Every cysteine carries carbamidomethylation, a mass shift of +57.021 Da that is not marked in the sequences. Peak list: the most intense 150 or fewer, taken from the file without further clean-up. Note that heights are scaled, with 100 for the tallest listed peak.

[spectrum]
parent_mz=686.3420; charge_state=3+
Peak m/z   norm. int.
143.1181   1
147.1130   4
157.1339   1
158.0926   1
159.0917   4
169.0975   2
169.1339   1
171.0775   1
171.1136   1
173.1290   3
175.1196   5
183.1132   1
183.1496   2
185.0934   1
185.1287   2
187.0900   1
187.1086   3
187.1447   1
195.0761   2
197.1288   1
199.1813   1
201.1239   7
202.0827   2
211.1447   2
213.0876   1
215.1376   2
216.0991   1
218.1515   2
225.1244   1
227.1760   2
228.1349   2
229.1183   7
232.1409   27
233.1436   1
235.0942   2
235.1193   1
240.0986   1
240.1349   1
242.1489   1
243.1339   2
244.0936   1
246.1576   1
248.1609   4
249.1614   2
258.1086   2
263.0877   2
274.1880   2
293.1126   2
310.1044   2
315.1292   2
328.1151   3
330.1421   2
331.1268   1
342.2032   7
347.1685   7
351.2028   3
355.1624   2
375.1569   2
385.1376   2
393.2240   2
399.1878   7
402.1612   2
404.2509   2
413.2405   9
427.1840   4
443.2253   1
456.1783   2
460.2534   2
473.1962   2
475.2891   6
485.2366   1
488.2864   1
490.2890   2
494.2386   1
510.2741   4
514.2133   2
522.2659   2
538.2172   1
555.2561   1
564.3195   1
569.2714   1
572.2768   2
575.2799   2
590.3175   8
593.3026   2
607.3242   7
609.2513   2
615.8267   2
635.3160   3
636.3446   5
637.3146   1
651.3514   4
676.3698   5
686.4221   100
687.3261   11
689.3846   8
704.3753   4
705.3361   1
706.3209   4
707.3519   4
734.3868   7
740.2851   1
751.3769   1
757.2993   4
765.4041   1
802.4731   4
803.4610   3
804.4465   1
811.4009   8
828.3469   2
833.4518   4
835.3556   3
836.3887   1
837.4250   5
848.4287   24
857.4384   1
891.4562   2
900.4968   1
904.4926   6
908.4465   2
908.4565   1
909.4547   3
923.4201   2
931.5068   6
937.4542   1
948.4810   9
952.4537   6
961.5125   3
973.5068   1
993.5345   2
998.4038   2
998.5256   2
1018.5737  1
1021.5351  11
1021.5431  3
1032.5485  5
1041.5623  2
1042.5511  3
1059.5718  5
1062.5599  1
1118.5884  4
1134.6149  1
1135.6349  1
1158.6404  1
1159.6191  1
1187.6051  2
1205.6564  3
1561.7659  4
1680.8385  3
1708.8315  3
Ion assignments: 147.1130 y1 +K; 218.1515 y2 +A; 404.2509 y4 +SV; 475.2891 y5 +A; 590.3175 y6 +D; 689.3846 y7 +V; 802.4731 y8 +L; 931.5068 y9 +E; 1059.5718 y10 +Q; 1158.6404 y11 +V; 213.0876 b2 +(pyro)-QT; 328.1151 b3 +D; 427.1840 b4 +V; 514.2133 b5 +S; 757.2993 b7 +NE; 828.3469 b8 +A; 201.1239 y2-NH3; 393.2240 y8-NH3++; 1041.5623 y10-H2O; 1042.5511 y10-NH3; 195.0761 b2-H2O; 310.1044 b3-H2O; 740.2851 b7-NH3; 185.0934 a2; 399.1878 a4
Putative peptide: (pyro)-QTDVSNEAAVQELVDASVAK (very strong, 99%)
Modifications: cyclisation to pyroglutamate on the N-terminus | Elemental formula: C86H141N23O35 | Monoisotopic mass: 2055.9960 Da | Error: +3.9 ppm | Share of listed intensity explained: 16% | Cleavages seen: 16 of 19 | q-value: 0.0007 | Protein: Uncharacterized protein (SMACR_01294, A0A8S8ZWB9) | Position in protein: 62-81

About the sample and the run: The specimen is from Sordaria macrospora. The sample: material: mycelium; medium: Sordaria Westergaard's medium with 50 nM biotin and 40 mg/L arginine; time: 4 days growth; treatment: biotin boost 10 µM, 30 min; extract: biotin affinity purification (Strep-Tactin). Proteins were proteolysed with trypsin. Measurements were performed with Q Exactive HF as the instrument. Charge deconvolution was applied to those fragments whose charge was readable.